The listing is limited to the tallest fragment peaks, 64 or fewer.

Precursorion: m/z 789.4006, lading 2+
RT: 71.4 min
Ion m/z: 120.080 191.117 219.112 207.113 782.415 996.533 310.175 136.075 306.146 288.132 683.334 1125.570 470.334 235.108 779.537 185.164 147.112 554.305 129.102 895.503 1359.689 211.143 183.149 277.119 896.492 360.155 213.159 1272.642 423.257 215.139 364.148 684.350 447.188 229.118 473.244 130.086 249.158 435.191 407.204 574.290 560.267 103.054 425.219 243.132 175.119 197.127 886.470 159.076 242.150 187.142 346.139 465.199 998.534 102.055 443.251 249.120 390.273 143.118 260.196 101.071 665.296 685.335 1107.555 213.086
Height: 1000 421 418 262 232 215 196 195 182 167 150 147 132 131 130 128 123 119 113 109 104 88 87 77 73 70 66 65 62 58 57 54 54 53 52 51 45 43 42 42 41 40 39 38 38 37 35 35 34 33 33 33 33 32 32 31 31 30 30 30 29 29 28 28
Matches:
- FASFETIVEMIYK (0.99)
Calculated mass: 1576.7847 Da | Backbone bonds with an ion: 11 of 12 | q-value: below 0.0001 | Protein match: Mitochondrial phosphate carrier protein 3, mitochondrial (MPT3, Q9FMU6) | Organism: Arabidopsis thaliana | Stretches of unproven order: F1-A2
Labelled peaks: [(147.112, "y1"), (310.175, "y2"), (423.257, "y3"), (554.305, "y4"), (683.334, "y5"), (782.415, "y6"), (895.503, "y7"), (996.533, "y8"), (1125.570, "y9"), (1272.642, "y10"), (1359.689, "y11"), (219.112, "b2"), (306.146, "b3"), (129.102, "y1-H2O"), (130.086, "y1-NH3"), (1107.555, "y9-H2O"), (288.132, "b3-H2O"), (665.296, "b6-H2O"), (191.117, "a2"), (159.076, "int. AS"), (185.164, "int. IV-CO"), (187.142, "int. TI-CO"), (197.127, "int. TI-H2O"), (207.113, "int. SF-CO"), (213.159, "int. IV"), (215.139, "int. TI"), (229.118, "int. VE"), (235.108, "int. SF"), (249.120, "int. FE-CO"), (277.119, "int. FE"), (346.139, "int. SFE-H2O"), (360.155, "int. VEM"), (364.148, "int. SFE"), (443.251, "int. ETIV"), (465.199, "int. SFET"), (473.244, "int. IVEM"), (102.055, "imm(E)"), (120.080, "imm(F)"), (136.075, "imm(Y)")]

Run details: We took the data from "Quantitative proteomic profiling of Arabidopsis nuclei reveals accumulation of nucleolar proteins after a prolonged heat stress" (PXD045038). Species: Arabidopsis thaliana. Recorded for this sample: strain: Col-0; material: seedling nuclei; time: 15-day-old seedlings; medium: MS medium with 1% sucrose; extract: nuclear protein extract. Protease: trypsin. Data were collected on Q Exactive Plus.